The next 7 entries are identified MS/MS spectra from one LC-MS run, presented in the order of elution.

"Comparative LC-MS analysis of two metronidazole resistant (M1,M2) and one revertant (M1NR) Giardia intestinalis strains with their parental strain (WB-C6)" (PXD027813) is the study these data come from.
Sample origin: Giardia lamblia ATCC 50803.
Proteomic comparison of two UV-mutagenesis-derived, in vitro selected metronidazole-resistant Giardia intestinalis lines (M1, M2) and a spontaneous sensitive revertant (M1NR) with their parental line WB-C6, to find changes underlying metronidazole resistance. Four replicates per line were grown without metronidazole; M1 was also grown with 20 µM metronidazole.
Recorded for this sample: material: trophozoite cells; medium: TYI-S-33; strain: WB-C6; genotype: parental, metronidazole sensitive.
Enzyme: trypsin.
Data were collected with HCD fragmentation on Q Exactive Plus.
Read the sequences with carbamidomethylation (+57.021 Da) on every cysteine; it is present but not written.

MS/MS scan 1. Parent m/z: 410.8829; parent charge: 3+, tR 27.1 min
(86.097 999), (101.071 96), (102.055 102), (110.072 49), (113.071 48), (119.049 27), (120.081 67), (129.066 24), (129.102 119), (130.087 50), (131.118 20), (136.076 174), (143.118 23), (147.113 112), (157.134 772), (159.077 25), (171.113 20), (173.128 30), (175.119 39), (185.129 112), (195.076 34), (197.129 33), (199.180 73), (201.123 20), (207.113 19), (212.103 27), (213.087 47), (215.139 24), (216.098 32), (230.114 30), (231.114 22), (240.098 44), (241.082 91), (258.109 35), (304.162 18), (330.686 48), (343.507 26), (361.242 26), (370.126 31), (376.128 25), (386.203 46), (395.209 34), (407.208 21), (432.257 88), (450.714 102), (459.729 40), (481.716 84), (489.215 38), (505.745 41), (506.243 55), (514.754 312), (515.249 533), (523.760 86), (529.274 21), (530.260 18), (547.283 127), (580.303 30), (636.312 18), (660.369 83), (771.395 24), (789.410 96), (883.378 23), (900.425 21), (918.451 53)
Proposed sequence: AIQEEIDREK
Confidence: 99%
Modifications: none; Calculated monoisotopic mass: 1229.6252 Da; Precursor error: +1.4 ppm; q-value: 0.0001
Fragment ions:
y1: 147.113
y3: 432.257
y4: 547.283
y5: 660.369
y5²⁺: 330.686
y6: 789.410
y6²⁺: 395.209
y7: 918.451
y7²⁺: 459.729
y8²⁺: 523.760
y9²⁺: 580.303
b2: 185.129
y1-H2O: 129.102
y1-NH3: 130.087
y4-H2O: 529.274
y4-NH3: 530.260
y6-H2O: 771.395
y6-H2O²⁺: 386.203
y8-H2O²⁺: 514.754
y8-NH3²⁺: 515.249
a2: 157.134
QE-CO internal: 230.114
QE-H2O internal: 240.098
QE internal: 258.109
imm L/I: 86.097
imm Q: 101.071
imm E: 102.055

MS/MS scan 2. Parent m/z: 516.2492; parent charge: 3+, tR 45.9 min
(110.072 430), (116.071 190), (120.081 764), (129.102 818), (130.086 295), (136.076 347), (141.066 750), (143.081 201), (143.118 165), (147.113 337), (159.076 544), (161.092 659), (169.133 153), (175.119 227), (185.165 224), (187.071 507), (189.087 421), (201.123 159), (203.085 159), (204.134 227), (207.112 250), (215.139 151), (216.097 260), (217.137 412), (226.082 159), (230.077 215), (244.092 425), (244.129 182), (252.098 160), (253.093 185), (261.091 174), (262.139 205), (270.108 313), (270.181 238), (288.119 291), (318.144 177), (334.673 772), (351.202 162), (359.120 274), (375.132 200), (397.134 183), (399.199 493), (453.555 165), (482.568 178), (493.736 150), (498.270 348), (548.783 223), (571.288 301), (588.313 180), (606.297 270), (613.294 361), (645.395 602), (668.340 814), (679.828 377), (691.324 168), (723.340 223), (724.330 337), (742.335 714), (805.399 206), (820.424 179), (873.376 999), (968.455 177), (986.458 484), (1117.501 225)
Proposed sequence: TSFDKYHPGYFGK
Confidence: 99%
Modifications: none; Calculated monoisotopic mass: 1545.7252 Da; Precursor error: +0.3 ppm; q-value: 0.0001
Fragment ions:
y1: 147.113
y2: 204.134
y3: 351.202
y5: 571.288
y6: 668.340
y6²⁺: 334.673
y7: 805.399
y8: 968.455
y9²⁺: 548.783
y10²⁺: 606.297
y11²⁺: 679.828
y11³⁺: 453.555
y12²⁺: 723.340
y12³⁺: 482.568
b2: 189.087
b6: 742.335
y1-H2O: 129.102
y1-NH3: 130.086
b3-H2O: 318.144
b6-H2O: 724.330
a2: 161.092
imm H: 110.072
imm F: 120.081
imm Y: 136.076

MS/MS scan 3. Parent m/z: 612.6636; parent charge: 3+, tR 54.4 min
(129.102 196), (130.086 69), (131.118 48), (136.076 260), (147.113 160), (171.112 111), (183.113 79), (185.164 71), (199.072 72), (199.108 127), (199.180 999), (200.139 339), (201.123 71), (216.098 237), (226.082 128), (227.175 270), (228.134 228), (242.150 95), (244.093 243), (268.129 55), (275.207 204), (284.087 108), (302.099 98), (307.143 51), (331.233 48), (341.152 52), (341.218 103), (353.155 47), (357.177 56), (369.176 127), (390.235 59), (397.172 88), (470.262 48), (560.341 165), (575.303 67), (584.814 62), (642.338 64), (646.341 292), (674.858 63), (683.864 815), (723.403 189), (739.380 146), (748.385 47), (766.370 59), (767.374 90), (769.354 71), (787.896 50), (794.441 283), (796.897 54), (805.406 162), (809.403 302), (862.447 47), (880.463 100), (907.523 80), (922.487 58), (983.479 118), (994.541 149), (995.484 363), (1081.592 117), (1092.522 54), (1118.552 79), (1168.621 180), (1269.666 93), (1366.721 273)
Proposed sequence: IINEPTSSSIAYGLDKK
Confidence: 99%
Modifications: none; Calculated monoisotopic mass: 1834.9676 Da; Precursor error: +0.7 ppm; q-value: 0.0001
Fragment ions:
y1: 147.113
y2: 275.207
y3: 390.235
y5: 560.341
y6: 723.403
y7: 794.441
y8: 907.523
y10: 1081.592
y11: 1168.621
y11²⁺: 584.814
y12: 1269.666
y13: 1366.721
y13²⁺: 683.864
y14²⁺: 748.385
y15²⁺: 805.406
b2: 227.175
b3: 341.218
b4: 470.262
y1-H2O: 129.102
y1-NH3: 130.086
y13-H2O²⁺: 674.858
y14-H2O²⁺: 739.380
y15-NH3²⁺: 796.897
a2: 199.180
GL internal: 171.112
SI-H2O internal: 183.113
PT internal: 199.108
IN-CO internal: 200.139
SI internal: 201.123
NE-CO internal: 216.098
NE-H2O internal: 226.082
IN internal: 228.134
NE internal: 244.093
INE internal: 357.177
imm Y: 136.076

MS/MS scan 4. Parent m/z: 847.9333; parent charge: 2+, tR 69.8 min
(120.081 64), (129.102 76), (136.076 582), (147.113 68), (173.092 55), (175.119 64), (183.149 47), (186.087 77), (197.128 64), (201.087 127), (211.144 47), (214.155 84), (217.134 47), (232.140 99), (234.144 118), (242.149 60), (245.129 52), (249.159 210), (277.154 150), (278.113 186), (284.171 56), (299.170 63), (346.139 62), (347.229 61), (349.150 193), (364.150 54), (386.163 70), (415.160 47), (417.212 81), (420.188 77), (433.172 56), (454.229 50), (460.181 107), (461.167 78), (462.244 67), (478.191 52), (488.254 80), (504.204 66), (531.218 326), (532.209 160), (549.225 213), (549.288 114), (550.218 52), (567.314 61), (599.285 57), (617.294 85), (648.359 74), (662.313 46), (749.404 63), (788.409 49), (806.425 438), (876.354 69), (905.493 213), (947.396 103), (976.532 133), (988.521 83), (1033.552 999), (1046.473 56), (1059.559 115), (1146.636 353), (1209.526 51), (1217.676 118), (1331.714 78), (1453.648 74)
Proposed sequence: EAYNAIGAVGTVSDISK
Confidence: 99%
Modifications: none; Calculated monoisotopic mass: 1693.8523 Da; Precursor error: -0.1 ppm; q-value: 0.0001
Fragment ions:
y1: 147.113
y2: 234.144
y3: 347.229
y5: 549.288
y6: 648.359
y7: 749.404
y8: 806.425
y9: 905.493
y10: 976.532
y11: 1033.552
y12: 1146.636
y13: 1217.676
y14: 1331.714
b2: 201.087
b3: 364.150
b4: 478.191
b5: 549.225
b6: 662.313
y1-H2O: 129.102
y8-H2O: 788.409
b3-H2O: 346.139
b4-H2O: 460.181
b4-NH3: 461.167
b5-H2O: 531.218
b5-NH3: 532.209
a2: 173.092
NA internal: 186.087
AIG internal: 242.149
YN internal: 278.113
NAI internal: 299.170
AYN internal: 349.150
AYNA internal: 420.188
imm Y: 136.076

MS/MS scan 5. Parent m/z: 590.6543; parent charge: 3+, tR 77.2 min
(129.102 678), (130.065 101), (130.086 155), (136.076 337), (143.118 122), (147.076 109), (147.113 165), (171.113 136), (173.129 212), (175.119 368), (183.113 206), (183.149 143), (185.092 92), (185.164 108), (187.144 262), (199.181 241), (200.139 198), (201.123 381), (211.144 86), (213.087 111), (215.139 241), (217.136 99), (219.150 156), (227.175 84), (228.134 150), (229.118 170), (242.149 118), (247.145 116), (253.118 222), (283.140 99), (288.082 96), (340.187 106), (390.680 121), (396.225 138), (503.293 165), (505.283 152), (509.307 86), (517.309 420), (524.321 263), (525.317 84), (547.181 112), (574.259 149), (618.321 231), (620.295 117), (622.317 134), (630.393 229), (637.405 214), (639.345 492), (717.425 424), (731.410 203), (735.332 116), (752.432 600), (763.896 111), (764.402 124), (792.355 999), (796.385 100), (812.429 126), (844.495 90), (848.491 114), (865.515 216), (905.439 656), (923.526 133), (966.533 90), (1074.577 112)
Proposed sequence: DIKPANLLIGDDMQVK
Confidence: 99%
Modifications: none; Calculated monoisotopic mass: 1768.9393 Da; Precursor error: +1.0 ppm; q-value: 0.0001
Fragment ions:
y1: 147.113
y4: 505.283
y6: 735.332
y7: 792.355
y8: 905.439
b2: 229.118
b6: 639.345
b7: 752.432
b8: 865.515
b15²⁺: 812.429
y1-H2O: 129.102
y1-NH3: 130.086
b3-NH3: 340.187
b6-NH3: 622.317
b8-NH3: 848.491
b10-H2O²⁺: 509.307
a2: 201.123
PAN internal: 283.140
GDD internal: 288.082
PANL internal: 396.225

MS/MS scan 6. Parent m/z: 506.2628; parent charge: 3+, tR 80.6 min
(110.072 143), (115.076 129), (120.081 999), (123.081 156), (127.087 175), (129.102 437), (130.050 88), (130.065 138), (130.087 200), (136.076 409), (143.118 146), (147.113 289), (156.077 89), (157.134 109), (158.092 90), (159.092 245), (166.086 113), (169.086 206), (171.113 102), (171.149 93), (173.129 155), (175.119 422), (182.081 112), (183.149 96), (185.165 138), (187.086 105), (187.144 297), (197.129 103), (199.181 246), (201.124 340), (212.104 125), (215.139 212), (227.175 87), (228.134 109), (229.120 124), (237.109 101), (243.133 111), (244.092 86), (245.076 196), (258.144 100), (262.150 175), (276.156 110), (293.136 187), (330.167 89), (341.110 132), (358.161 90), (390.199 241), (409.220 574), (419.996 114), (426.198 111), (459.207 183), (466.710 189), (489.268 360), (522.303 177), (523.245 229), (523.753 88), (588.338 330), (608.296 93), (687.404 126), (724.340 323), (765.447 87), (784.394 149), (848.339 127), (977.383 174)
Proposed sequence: TLDEIEEVVVNEK
Confidence: 99%
Modifications: none; Calculated monoisotopic mass: 1515.7668 Da; Precursor error: -0.2 ppm; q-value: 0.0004
Fragment ions:
y1: 147.113
y2: 276.156
y3: 390.199
y4: 489.268
y5: 588.338
y6: 687.404
b2: 215.139
b3: 330.167
b4: 459.207
y1-H2O: 129.102
y1-NH3: 130.087
y2-H2O: 258.144
b2-H2O: 197.129
a2: 187.144
LDE internal: 358.161

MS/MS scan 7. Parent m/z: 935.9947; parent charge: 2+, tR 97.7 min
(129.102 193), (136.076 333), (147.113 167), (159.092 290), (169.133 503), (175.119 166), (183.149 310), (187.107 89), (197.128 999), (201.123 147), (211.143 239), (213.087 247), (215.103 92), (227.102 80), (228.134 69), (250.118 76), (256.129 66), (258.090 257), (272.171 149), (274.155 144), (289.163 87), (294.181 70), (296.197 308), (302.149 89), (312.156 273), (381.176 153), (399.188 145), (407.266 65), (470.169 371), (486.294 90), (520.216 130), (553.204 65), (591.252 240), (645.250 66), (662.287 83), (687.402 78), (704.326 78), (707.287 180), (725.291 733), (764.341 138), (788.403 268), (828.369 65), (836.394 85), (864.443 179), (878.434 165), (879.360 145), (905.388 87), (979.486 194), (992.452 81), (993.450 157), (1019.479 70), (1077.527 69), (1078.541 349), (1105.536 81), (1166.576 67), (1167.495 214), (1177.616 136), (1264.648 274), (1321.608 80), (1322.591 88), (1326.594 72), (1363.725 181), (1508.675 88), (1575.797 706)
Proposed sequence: VPVPDVSVVDLTCTLEK
Confidence: 99%
Modifications: only the fixed ones; Calculated monoisotopic mass: 1869.9758 Da; Precursor error: -0.5 ppm; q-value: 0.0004
Fragment ions:
y1: 147.113
y7: 864.443
y8: 979.486
y9: 1078.541
y10: 1177.616
y11: 1264.648
y12: 1363.725
y14: 1575.797
y14²⁺: 788.403
b2: 197.128
b3: 296.197
y1-H2O: 129.102
a2: 169.133
PVP internal: 294.181
VPD internal: 312.156
PDVS internal: 399.188
Another precursor seems to contribute: DVFGESELLDLCSDNR, charge 2, m/z 934.92; its peaks: y1 175.119, b2 215.103, y2 289.163, y6 764.341, y7 879.360, y8 992.452, y9 1105.536, y11 1321.608